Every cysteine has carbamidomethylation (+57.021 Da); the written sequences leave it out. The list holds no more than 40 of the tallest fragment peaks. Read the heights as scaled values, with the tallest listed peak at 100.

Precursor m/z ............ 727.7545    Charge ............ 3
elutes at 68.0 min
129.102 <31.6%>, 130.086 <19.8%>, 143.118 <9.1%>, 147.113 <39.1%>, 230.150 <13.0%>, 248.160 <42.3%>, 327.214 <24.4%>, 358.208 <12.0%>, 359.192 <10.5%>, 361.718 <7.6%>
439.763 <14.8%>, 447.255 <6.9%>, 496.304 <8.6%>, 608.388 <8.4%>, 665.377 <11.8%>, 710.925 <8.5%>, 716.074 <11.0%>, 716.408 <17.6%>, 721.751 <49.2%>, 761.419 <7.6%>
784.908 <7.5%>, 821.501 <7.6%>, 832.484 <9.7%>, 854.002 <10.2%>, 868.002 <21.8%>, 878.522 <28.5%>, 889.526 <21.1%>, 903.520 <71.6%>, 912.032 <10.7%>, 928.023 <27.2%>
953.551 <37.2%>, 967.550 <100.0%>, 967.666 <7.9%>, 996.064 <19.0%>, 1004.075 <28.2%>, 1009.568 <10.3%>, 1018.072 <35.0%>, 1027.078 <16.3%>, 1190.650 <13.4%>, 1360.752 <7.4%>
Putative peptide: GIRPAINVGLSVSRVGSAAQTK
Assignment confidence: confident
Not ruled out: -
Modifications: none
Molecular formula: C93H165N31O29
Backbone bonds with an ion: 12 of 21
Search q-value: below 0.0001
Source protein: ATP synthase subunit alpha (LOC113507229, A0A7E5WZM0)
Location: 404-425
Neutral mass: 2180.242 Da
Fragment ions: 129.102 -> y1-H2O+, 130.086 -> y1-NH3+, 143.118 -> a2+, 147.113 -> y1+, 230.150 -> y2-H2O+, 248.160 -> y2+, 327.214 -> b3+, 358.208 -> y3-H2O+, 359.192 -> y3-NH3+, 361.718 -> b7++, 439.763 -> b9++, 447.255 -> y4+, 496.304 -> b10++, 608.388 -> b6+, 710.925 -> b14++, 721.751 -> p-H2O+++, 761.419 -> y8+, 821.501 -> b8+, 832.484 -> b17++, 868.002 -> b18++, 878.522 -> b9+, 903.520 -> b19++, 928.023 -> y19++, 967.550 -> b20++, 1009.568 -> b21-NH3++, 1018.072 -> b21++, 1190.650 -> y12+, 1360.752 -> y14+

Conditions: Organism: Trichoplusia ni. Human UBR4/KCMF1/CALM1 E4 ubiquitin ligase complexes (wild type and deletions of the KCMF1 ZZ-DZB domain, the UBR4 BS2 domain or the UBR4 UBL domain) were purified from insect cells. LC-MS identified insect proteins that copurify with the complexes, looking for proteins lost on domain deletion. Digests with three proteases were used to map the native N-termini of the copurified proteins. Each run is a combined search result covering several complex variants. Sample conditions: strain: High Five cells; material: purified recombinant human UBR4/KCMF1/CALM1 complex with copurified insect proteins; extract: HisTrap affinity and size-exclusion purification. Protease for the digest: trypsin. Setup: Orbitrap Exploris 480, HCD.